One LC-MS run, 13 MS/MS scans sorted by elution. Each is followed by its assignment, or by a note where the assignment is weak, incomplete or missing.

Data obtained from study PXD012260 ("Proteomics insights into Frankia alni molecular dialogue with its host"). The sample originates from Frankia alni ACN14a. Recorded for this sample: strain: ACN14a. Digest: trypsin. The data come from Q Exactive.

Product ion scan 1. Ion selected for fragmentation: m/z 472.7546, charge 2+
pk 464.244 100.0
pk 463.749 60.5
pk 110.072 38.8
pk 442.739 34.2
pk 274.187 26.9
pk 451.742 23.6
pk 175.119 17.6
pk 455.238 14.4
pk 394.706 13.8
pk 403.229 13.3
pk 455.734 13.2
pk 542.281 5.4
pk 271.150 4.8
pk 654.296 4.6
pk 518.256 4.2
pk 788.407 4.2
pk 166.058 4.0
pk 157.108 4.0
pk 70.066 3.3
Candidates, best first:
1. GGRRDEVR | fairly high
Modifications: none; Calculated monoisotopic mass: 943.4948 Da; Explained intensity: 62%; Species: Frankia alni
Fragment matches: 175.119 [y1] | 274.187 [y2] | 403.229 [y3] | 518.256 [y4] | 271.150 [b3] | 542.281 [b5] | 157.108 [y1-H2O] | 654.296 [b6-NH3] | 463.749 [precursor-H2O++] | 464.244 [precursor-NH3++]

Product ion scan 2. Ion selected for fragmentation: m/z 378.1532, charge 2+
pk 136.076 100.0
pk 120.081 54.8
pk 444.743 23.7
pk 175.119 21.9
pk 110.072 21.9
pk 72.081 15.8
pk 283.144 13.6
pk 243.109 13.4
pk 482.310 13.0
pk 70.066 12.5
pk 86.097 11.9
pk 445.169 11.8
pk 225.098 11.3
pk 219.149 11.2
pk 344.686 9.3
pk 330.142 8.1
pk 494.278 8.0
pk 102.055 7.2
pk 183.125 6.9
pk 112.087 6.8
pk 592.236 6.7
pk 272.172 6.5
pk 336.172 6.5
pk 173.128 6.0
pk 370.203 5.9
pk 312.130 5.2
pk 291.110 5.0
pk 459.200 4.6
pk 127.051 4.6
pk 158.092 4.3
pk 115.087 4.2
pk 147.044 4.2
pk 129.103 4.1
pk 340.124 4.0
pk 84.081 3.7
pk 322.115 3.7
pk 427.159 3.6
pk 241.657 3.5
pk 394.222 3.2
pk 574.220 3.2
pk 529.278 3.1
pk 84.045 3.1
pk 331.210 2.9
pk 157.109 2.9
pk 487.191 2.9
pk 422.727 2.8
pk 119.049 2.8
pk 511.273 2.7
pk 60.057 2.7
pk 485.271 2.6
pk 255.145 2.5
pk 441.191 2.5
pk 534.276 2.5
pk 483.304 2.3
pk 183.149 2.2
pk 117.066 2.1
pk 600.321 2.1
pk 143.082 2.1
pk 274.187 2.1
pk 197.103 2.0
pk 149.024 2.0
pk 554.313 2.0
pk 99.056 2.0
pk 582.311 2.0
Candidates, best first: unassigned

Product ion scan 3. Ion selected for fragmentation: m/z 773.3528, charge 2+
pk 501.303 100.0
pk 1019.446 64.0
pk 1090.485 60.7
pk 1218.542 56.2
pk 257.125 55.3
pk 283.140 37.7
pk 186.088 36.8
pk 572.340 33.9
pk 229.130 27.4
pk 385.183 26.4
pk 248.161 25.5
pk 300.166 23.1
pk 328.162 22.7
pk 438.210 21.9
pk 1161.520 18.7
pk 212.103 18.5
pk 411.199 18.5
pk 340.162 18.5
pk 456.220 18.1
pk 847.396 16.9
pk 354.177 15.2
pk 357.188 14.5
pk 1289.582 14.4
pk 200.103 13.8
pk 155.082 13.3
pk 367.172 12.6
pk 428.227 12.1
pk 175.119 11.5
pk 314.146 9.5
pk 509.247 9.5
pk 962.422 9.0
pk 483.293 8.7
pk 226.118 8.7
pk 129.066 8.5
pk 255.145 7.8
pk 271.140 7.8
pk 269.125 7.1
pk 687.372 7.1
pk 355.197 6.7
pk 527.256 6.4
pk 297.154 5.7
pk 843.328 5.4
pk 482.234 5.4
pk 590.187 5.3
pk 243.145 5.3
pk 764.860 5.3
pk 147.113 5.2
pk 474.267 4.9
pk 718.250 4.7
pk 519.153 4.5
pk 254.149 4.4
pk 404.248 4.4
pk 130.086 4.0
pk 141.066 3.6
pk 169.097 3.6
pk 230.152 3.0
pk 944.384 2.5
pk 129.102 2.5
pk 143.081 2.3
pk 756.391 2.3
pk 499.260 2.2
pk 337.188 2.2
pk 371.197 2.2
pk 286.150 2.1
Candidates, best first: no peptide assigned

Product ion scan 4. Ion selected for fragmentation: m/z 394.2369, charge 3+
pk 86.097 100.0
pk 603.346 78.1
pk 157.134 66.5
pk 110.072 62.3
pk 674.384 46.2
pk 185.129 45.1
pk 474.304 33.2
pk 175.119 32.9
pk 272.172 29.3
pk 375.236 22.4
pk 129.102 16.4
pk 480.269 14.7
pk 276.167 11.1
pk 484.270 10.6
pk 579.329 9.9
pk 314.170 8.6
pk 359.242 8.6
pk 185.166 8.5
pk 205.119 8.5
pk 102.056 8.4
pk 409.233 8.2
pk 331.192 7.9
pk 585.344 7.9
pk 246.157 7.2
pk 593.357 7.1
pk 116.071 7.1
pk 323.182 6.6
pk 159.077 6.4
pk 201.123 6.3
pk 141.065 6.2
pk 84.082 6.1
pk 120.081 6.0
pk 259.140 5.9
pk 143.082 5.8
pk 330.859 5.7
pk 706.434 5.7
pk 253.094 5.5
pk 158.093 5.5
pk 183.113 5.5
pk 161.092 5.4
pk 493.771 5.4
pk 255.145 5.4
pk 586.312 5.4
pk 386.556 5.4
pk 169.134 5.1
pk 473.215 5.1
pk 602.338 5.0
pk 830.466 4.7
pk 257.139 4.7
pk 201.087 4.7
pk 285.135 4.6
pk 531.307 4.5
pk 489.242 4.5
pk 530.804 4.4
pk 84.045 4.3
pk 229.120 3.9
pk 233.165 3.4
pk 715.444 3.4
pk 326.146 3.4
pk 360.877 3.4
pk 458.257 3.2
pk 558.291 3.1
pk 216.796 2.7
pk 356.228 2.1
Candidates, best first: no confident match
Part of the spectrum fits: STHFLLAHPR [z=3] - 175.119 [y1] | 272.172 [y2] | 326.146 [b3] | 409.233 [y3] | 473.215 [b4] | 480.269 [y4] | 706.434 [y6]

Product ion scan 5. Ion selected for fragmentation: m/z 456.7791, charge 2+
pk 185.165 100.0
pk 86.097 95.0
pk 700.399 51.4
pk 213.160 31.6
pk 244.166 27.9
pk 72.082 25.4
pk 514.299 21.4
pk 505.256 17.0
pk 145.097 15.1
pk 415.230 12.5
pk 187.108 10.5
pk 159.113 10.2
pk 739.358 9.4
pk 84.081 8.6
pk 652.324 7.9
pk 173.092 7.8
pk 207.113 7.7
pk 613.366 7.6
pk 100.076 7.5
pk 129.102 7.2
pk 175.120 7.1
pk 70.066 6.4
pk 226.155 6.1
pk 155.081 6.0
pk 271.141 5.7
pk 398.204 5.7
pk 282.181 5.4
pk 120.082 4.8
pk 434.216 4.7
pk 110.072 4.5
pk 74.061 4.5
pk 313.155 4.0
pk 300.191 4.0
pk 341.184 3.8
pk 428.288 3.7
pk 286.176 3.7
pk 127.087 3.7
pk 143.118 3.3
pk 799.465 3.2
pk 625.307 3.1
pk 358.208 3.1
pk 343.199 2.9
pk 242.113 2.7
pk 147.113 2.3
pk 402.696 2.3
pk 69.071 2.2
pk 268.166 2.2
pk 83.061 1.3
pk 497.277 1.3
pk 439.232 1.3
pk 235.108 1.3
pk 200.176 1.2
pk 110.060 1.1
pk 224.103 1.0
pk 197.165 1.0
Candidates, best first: unidentified

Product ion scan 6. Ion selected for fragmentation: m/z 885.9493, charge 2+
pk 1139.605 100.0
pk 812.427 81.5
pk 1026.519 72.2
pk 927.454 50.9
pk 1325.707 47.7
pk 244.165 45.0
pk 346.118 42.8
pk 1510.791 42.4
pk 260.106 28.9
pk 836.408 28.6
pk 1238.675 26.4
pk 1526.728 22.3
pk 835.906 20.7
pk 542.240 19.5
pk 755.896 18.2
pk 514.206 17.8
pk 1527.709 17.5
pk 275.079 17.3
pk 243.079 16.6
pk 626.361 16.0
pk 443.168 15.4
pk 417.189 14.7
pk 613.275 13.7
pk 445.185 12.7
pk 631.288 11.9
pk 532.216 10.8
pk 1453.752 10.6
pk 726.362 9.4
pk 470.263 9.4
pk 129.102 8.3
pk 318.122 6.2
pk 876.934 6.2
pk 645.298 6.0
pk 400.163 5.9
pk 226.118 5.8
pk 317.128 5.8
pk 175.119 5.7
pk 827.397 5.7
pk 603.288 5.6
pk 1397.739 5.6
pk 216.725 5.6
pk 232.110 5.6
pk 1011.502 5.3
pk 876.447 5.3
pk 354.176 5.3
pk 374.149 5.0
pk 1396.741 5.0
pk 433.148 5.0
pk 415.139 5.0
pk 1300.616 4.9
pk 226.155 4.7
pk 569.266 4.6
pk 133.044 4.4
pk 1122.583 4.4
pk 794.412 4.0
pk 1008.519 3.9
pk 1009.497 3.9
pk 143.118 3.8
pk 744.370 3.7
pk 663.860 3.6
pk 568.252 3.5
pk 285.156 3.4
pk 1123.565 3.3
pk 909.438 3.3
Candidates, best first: unassigned

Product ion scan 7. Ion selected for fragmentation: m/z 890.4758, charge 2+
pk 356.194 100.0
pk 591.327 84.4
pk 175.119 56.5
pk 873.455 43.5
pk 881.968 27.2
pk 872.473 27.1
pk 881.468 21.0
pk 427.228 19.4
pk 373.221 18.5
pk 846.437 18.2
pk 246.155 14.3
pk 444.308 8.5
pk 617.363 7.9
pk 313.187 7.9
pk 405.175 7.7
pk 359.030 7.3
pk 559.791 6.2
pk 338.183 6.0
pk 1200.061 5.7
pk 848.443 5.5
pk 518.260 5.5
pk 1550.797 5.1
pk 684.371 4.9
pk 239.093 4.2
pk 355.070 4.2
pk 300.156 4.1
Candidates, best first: no confident match

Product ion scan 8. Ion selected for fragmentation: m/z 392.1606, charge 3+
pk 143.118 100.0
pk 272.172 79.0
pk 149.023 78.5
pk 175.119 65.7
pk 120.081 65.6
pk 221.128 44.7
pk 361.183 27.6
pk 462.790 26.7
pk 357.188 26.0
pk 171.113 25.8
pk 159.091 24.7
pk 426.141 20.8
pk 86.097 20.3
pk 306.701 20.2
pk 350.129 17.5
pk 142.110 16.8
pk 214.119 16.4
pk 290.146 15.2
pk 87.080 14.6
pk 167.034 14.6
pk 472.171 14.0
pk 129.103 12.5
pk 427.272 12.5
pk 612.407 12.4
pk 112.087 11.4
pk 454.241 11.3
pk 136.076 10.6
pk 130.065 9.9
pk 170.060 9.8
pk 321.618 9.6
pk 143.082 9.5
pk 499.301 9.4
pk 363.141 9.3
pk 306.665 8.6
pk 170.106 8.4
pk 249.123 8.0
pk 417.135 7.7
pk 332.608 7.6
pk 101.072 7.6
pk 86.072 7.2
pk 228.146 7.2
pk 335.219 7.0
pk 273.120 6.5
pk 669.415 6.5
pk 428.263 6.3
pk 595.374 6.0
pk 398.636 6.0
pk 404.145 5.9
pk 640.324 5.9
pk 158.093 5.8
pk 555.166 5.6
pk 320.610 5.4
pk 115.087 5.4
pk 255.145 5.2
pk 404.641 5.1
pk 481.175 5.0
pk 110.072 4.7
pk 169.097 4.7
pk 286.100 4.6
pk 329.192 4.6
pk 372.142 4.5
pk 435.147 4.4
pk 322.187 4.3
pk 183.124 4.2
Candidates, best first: no peptide assigned

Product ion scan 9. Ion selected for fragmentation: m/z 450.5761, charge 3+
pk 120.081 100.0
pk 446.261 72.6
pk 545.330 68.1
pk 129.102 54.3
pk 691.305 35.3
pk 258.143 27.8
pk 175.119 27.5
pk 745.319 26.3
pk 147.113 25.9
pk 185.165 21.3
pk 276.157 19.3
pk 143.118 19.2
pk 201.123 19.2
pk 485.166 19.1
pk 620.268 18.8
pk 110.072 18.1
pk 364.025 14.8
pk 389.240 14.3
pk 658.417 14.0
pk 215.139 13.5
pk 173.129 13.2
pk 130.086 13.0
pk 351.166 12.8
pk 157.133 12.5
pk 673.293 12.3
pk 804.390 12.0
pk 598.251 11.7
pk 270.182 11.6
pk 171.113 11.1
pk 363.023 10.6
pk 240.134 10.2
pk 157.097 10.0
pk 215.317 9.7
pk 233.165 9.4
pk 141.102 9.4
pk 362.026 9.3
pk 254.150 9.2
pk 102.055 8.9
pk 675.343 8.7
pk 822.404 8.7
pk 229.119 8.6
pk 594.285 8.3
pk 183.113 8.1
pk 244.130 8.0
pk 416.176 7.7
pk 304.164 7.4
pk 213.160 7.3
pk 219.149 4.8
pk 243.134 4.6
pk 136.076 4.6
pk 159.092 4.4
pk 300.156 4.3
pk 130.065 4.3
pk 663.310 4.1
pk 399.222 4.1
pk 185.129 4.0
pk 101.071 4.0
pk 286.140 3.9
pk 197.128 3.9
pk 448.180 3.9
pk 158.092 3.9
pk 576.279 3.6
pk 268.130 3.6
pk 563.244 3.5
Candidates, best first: none found
Part of the spectrum fits: DKGDFGAIVGLEK [z=3] - 147.113 [y1] | 244.130 [b2] | 276.157 [y2] | 389.240 [y3] | 416.176 [b4] | 446.261 [y4] | 545.330 [y5] | 563.244 [b5] | 620.268 [b6] | 658.417 [y6] | 691.305 [b7] | 804.390 [b8]

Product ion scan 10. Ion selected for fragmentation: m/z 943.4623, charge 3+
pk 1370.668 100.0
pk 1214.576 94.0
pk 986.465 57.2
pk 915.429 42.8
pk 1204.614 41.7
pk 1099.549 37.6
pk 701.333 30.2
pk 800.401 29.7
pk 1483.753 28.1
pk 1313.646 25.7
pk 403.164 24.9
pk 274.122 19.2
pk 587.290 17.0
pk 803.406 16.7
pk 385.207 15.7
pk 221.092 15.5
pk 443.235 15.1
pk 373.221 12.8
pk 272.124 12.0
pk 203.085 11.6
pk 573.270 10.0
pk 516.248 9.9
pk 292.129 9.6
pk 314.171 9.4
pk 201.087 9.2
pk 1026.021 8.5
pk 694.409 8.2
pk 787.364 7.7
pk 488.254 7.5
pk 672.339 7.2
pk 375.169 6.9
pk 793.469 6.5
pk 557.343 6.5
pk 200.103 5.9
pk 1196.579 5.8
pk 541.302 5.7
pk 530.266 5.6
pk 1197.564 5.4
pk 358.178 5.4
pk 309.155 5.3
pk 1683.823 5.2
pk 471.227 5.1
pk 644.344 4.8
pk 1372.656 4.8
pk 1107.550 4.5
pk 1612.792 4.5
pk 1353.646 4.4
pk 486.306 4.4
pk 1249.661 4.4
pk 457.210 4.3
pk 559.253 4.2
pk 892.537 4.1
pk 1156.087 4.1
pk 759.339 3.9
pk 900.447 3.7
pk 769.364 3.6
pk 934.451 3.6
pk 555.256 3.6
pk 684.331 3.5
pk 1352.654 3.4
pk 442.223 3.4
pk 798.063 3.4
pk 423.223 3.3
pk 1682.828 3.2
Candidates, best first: no confident match
Part of the spectrum fits: MAAELGVDLADVNGSGPGGR [z=2] - 203.085 [b2] | 274.122 [b3] | 403.164 [b4] | 443.235 [y5] | 516.248 [b5] | 530.266 [y6] | 573.270 [b6] | 587.290 [y7] | 672.339 [b7] | 701.333 [y8] | 787.364 [b8] | 800.401 [y9] | 900.447 [b9] | 915.429 [y10] | 986.465 [y11] | 1099.549 [y12] | 1214.576 [y13] | 1313.646 [y14] | 1370.668 [y15] | 1483.753 [y16] | 1612.792 [y17] | 1683.823 [y18]

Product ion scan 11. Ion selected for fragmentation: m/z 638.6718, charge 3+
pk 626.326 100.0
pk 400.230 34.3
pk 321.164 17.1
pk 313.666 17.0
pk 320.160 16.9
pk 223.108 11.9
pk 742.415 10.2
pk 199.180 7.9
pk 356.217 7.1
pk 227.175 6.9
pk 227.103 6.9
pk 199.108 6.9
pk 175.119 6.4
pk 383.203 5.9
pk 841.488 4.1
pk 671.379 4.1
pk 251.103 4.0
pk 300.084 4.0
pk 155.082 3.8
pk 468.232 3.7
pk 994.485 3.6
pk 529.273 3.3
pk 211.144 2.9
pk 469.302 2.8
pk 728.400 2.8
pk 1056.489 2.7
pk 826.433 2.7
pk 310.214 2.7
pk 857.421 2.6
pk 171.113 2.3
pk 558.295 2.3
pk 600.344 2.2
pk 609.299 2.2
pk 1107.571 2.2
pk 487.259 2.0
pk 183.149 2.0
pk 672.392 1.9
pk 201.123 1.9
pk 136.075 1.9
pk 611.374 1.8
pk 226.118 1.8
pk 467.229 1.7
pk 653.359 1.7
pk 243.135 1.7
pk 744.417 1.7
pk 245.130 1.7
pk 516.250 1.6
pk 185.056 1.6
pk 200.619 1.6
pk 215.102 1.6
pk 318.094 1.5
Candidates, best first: unknown

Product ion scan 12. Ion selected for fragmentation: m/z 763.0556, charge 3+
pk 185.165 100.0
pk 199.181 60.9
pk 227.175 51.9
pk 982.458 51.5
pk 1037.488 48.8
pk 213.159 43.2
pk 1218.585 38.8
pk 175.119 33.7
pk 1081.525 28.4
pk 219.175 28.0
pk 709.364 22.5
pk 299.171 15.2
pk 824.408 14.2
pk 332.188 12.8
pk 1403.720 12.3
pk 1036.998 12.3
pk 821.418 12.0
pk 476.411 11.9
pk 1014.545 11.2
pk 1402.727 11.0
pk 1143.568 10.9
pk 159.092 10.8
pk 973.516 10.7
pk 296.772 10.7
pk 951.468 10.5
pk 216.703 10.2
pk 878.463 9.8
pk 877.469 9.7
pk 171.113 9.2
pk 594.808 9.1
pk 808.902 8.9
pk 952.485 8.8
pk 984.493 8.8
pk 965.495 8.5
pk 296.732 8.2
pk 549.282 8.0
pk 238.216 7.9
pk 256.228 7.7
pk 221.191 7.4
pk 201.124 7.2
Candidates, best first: not identified

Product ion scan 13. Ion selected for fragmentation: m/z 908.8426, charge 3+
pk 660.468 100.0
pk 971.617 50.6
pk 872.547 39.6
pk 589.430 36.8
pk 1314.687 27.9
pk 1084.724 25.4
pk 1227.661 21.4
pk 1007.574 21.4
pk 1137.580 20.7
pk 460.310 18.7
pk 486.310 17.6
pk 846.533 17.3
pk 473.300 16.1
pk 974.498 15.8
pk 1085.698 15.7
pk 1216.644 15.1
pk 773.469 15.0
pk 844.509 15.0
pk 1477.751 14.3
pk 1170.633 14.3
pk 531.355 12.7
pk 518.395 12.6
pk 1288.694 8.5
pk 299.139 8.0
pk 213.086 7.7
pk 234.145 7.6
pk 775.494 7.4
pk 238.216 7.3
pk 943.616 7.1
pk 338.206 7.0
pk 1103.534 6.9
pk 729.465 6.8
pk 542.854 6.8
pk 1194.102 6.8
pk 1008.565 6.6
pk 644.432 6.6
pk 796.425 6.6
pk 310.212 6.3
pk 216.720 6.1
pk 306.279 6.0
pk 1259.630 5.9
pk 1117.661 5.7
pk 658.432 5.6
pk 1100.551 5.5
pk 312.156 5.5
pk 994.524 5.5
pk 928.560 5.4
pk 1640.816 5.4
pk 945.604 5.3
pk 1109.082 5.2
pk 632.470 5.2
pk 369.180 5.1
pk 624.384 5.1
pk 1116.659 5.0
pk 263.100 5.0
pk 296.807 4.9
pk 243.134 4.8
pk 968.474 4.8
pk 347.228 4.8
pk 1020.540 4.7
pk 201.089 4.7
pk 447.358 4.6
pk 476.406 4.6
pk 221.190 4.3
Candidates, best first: not identified